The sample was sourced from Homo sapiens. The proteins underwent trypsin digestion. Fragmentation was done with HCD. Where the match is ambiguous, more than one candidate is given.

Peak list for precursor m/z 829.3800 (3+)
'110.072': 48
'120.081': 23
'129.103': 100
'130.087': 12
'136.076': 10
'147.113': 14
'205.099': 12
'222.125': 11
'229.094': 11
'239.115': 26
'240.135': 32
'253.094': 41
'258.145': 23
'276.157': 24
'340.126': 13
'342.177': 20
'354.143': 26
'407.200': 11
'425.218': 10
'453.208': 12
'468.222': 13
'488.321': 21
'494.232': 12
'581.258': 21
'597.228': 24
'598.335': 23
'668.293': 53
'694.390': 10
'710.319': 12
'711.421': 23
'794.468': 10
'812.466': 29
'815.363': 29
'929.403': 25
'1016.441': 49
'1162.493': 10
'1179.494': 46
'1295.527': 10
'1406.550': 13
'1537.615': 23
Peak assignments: 129.10: y1-H2O; 668.29: y6; 1016.44: y9; 110.07: H immonium; 1179.49: y10; 253.09: HD internal; 240.14: b2-NH3; 812.47: b7; 815.36: y7; 239.12: TH internal; 354.14: THD internal; 929.40: y8; 276.16: y2; 1537.62: y13; 258.15: y2-H2O; 711.42: b6; 598.34: b5; 120.08: b2-H2O++; 581.26: y5; 342.18: NNI internal; 147.11: y1; 468.22: b4-NH3; 130.09: y1-NH3; 494.23: y4; 407.20: y3; 229.09: NN internal; 136.08: Y immonium; 1162.49: y10-NH3; 694.39: b6-NH3
Best hit: KQNNIITHDQDYSNFSSSMEK
ID confidence: 0.99
PTMs: none; Formula: C104H160N30O39S; Calculated monoisotopic mass: 2485.1180 Da; Precursor mass error: +0.1 ppm; Share of listed intensity explained: 84%; Backbone bonds with an ion: 14 of 20; Observed mass: 2485.118 Da; Residues whose order the peaks leave open: K1-I5, D9-D11